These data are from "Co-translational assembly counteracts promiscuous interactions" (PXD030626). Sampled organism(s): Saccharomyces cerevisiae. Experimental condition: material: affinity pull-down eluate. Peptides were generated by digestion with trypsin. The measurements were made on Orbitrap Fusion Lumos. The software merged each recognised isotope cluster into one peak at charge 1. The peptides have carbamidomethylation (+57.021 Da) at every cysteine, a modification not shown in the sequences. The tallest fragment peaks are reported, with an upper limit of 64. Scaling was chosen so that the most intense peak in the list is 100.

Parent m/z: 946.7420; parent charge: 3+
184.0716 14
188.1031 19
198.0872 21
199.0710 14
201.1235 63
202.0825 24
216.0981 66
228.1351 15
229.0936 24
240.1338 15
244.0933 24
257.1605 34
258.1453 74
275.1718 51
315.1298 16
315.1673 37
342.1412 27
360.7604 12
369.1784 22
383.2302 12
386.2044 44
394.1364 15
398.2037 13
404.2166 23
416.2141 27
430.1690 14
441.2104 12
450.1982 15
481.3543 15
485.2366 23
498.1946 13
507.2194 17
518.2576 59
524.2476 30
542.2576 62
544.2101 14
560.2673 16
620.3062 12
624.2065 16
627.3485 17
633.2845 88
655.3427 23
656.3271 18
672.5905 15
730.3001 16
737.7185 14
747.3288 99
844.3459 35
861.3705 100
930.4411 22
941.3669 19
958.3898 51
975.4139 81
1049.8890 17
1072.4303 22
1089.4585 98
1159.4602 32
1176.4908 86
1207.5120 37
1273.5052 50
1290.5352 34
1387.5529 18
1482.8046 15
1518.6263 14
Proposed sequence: SLNTSGISNSSGTNNNNSNNNNDNEQK
Confidence in the match: secure
Formula: C106H172N40O52 | Calculated mass: 2837.2044 Da | Share of listed intensity explained: 79% | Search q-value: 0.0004 | Protein match: GTPase-activating protein BEM2/IPL2 (BEM2, P39960) | Position in protein: 185-211 | Taxon: Saccharomyces cerevisiae | Neutral mass: 2837.204 Da
Ions assigned: y2 (275.1718), y3 (404.2166), y4 (518.2576), y5 (633.2845), y6 (747.3288), y7 (861.3705), y8 (975.4139), y9 (1089.4585), y10 (1176.4908), y11 (1290.5352), y13 (1518.6263), b2 (201.1235), b3 (315.1673), b4 (416.2141), b6 (560.2673), y2-H2O (257.1605), y2-NH3 (258.1453), y3-H2O (386.2044), y6-NH3 (730.3001), y7-NH3 (844.3459), y8-NH3 (958.3898), y9-NH3 (1072.4303), y10-NH3 (1159.4602), y11-NH3 (1273.5052), y12-NH3 (1387.5529), b4-H2O (398.2037), b5-H2O (485.2366), b6-H2O (542.2576), b7-H2O (655.3427), b7-NH3 (656.3271), internal SN-H2O (184.0716), internal NT-CO (188.1031), internal NT-H2O (198.0872), internal SN (202.0825), internal NT (216.0981), internal LN (228.1351), internal NN (229.0936), internal NE (244.0933), internal NNNS (430.1690)